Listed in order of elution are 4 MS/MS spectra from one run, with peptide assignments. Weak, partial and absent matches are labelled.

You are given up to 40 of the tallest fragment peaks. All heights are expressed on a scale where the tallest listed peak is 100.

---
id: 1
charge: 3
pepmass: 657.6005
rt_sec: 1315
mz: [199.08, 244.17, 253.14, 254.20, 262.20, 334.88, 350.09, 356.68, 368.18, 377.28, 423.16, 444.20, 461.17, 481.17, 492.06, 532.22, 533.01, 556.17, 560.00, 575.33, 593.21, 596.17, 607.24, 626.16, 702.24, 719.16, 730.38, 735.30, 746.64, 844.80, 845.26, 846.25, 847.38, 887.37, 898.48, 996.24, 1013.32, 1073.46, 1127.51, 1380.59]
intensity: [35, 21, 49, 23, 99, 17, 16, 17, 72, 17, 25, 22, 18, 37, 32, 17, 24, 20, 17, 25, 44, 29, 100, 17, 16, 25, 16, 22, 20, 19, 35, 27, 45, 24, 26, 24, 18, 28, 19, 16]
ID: AVSGEGDADGDGEGEGGM[Oxidation]TSR isolated at M+1
Estimated confidence: about even, 40%
Explained peaks: 607.24 = y6-NH3+; 262.20 = y2+; 898.48 = b20++; 996.24 = y10+; 735.30 = y15++ or y7-H2O+; 444.20 = b5+; 244.17 = y2-H2O+; 556.17 = y11++; 1013.32 = b12-H2O+; 377.28 = y7++; 702.24 = b16++

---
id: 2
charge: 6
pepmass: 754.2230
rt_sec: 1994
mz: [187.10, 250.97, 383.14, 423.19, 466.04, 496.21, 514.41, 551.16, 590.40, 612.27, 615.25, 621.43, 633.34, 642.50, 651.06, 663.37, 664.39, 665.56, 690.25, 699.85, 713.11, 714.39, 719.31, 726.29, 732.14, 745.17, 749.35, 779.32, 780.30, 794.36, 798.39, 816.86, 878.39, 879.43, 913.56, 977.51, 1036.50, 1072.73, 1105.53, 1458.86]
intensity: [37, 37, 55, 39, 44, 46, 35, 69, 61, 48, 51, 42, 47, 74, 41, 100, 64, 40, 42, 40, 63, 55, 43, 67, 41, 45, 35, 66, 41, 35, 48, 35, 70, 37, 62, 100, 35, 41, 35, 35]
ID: RAEALKTGDYFEASERPGAASGSGGPGVGPPRPPAQQGPPRPPPR
Estimated confidence: less likely, 35%
Explained peaks: 798.39 = y7-H2O+; 466.04 = y4+; 719.31 = y6+; 1105.53 = b10+

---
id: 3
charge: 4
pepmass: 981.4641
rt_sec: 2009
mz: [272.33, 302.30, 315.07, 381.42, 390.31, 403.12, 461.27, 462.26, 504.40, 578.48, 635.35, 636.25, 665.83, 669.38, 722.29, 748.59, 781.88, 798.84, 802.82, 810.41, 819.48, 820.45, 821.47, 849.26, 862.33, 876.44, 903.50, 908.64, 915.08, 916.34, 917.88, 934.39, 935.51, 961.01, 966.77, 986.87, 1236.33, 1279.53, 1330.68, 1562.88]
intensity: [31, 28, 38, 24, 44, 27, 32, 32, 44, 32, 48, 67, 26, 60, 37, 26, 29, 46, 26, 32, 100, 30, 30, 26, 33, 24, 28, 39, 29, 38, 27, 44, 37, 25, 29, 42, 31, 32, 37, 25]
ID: AGEDNKSFRLTDLDSTLSGFAGADYDLQDALSSATNR isolated at M+1
Estimated confidence: more likely than not, 75%
Other contenders: AGEDN[Deamidated]KSFRLTDLDSTLSGFAGADYDLQDALSSATNR [less likely, 10%]
Either deamidation, or the instrument picked a heavier isotope.
Explained peaks (top candidate): 819.48 = y8+; 635.35 = y6+; 934.39 = y9+; 390.31 = y3+; 986.87 = y19++; 461.27 = y4+; 820.45 = y8+ isotope; 781.88 = b14++; 748.59 = y7+; 849.26 = b8+ or y16++; 1562.88 = b14+

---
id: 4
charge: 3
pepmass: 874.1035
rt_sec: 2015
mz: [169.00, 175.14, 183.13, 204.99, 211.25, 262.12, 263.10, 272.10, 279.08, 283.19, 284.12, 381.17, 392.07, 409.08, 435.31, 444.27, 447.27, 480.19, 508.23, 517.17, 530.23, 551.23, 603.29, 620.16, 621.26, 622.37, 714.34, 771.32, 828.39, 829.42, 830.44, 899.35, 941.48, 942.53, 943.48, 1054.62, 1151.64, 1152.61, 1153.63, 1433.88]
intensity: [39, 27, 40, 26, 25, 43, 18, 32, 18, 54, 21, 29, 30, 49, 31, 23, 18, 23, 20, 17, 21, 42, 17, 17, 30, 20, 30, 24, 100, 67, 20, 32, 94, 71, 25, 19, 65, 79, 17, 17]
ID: M[Oxidation]GGFVLYDVSTPANPILGGYVYNR isolated at M+1
Estimated confidence: almost certain, 99%
Explained peaks: 828.39 = y7+; 941.48 = y8+; 942.53 = y8+ isotope; 829.42 = y7+ isotope; 1151.64 = y10+; 409.08 = b4+; 262.12 = b3+; 551.23 = y4+; 272.10 = y2-NH3+; 899.35 = b8+; 714.34 = y5+; 621.26 = b6+; 381.17 = a4+; 175.14 = y1+; 204.99 = b2+; 771.32 = y6+; 480.19 = a5+; 508.23 = b5+; 1054.62 = y9+; 1433.88 = y13+; 603.29 = b6-H2O+

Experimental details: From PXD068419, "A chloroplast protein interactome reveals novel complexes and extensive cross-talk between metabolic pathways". The biological source of the sample is Chlamydomonas reinhardtii. Affinity purification-mass spectrometry of Venus-3xFLAG-tagged chloroplast proteins in Chlamydomonas reinhardtii was used to map chloroplast protein-protein interactions. Each tagged bait line was purified twice from independently grown cultures, and co-purifying proteins were identified by LC-MS/MS. The sample: material: cells; genotype: expressing Venus-3xFLAG-tagged chloroplast protein; treatment: anti-FLAG affinity purification; medium: TP medium, air bubbling, 150 umol photons m-2 s-1 light; extract: FLAG pull-down eluate, in-gel tryptic digest. Digestion protease: trypsin. The mass spectrometer used for acquisition was Orbitrap Fusion Lumos. The fragment scans are low resolution (about ±0.5 m/z).